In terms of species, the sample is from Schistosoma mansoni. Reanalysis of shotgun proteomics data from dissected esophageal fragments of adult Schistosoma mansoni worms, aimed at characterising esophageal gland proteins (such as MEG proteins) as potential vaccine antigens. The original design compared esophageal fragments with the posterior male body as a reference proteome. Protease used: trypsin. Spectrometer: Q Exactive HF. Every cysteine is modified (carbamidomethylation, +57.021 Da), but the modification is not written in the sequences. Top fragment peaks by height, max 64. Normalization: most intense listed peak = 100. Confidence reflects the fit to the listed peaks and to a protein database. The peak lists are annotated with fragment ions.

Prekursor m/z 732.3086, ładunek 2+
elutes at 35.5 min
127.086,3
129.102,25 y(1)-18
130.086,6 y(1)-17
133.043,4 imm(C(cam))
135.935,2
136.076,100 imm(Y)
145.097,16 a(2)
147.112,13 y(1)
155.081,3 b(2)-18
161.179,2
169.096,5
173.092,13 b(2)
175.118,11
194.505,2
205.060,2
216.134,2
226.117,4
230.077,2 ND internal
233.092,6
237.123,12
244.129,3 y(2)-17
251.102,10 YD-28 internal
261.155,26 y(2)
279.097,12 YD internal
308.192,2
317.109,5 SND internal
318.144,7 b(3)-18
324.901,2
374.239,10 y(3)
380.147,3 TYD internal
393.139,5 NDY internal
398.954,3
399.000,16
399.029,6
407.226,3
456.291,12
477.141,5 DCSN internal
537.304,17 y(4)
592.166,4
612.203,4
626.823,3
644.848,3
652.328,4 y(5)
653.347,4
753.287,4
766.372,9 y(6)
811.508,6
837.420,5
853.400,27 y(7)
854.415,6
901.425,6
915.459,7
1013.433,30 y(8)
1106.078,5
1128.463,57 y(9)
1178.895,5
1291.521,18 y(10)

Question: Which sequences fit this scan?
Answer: ATYDCSNDYLNK (prob. 0.99)